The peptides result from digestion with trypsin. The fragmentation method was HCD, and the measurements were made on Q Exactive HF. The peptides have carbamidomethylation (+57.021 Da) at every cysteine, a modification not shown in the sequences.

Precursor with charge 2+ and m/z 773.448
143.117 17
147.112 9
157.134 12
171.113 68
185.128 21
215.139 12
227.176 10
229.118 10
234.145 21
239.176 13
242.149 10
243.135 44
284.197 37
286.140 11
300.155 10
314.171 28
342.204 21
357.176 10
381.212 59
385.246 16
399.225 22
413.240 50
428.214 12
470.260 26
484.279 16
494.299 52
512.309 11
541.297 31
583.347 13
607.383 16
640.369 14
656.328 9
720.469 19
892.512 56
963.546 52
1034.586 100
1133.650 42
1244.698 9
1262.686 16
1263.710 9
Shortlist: {"VALEVAAGDLIIFSK": 0.99}
Modified residues: none | Formula: C72H120N16O21 | Calculated mass: 1544.8814 Da | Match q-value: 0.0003 | Observed mass: 1544.881 Da
Ions assigned: 1034.59 = y10 | 171.11 = b2 | 381.21 = y3 | 892.51 = y8 | 494.30 = y4 | 963.55 = y9 | 413.24 = b4 | 243.14 = internal LE | 1133.65 = y11 | 284.20 = b3 | 314.17 = internal ALE | 399.23 = internal GDLI | 342.20 = internal LEV | 185.13 = internal AL | 234.15 = y2 | 720.47 = y6 | 143.12 = a2 | 385.25 = a4 | 1262.69 = y12 | 607.38 = y5 | 583.35 = b6 | 215.14 = internal LE-CO | 157.13 = internal AL-CO | 512.31 = b5 | 286.14 = internal GDL | 300.16 = internal EVA | 229.12 = internal EV | 357.18 = internal AGDL | 227.18 = internal LI | 242.15 = internal VAA | 147.11 = y1 | 1244.70 = y12-H2O